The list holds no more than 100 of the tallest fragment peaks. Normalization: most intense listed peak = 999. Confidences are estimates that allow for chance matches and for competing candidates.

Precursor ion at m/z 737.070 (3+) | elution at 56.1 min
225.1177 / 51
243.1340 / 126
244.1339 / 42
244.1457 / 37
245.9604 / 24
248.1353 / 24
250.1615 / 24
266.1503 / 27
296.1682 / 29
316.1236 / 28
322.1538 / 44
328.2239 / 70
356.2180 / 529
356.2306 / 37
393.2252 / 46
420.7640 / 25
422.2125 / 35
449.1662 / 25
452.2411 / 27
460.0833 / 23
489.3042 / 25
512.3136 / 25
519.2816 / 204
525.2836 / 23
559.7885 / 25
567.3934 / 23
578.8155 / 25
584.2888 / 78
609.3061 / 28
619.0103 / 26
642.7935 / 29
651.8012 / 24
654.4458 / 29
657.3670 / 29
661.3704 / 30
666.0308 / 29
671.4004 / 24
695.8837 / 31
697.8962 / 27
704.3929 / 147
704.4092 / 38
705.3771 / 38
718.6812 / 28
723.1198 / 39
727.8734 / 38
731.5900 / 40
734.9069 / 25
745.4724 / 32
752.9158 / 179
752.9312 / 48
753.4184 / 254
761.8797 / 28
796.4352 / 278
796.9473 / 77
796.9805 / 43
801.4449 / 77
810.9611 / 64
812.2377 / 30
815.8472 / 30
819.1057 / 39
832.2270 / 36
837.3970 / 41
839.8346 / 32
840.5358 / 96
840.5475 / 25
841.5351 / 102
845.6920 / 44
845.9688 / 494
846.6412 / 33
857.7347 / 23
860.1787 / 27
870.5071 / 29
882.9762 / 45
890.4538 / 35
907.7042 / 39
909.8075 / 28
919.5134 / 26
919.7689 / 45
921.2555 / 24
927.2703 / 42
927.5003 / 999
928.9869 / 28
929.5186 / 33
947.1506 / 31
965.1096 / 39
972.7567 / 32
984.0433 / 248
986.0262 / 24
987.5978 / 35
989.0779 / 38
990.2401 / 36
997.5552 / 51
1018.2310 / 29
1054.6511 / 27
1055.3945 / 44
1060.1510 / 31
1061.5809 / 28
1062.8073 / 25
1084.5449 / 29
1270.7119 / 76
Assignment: [Acetyl]-SILYVSPHPDAFPSLRALIA, probable
Mods: acetylation on the N-terminus
Formula: C104H161N25O28
Theoretical neutral mass: 2208.1943 Da
Backbone bonds with an ion: 9 of 19
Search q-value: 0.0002
From protein: Valine--tRNA ligase (Vars1, Q9Z1Q9)
Observed mass: 2208.188 Da
Identified fragments:
  840.5358 y8+
  420.7640 y8++
  987.5978 y9+
  1270.7119 y12+
  704.3929 y13++
  752.9158 y14++
  796.4352 y15++
  845.9688 y16++
  927.5003 y17++
  984.0433 y18++
  243.1340 b2+
  356.2180 b3+
  519.2816 b4+
  705.3771 b6+
  578.8155 y11-NH3++
  695.8837 y13-NH3++
  328.2239 a3+
  322.1538 internal-SPH
  489.3042 internal-ILYV
  753.4184 y14++ 13C
  841.5351 y8+ 13C

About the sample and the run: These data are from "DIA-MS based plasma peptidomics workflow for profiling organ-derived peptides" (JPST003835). The origin of the sample is Mus musculus. Conditions of this sample: material: cerebellum; extract: endogenous peptide extract. Prep note: protease digestion skipped. What were the spectra measured on? timsTOF HT.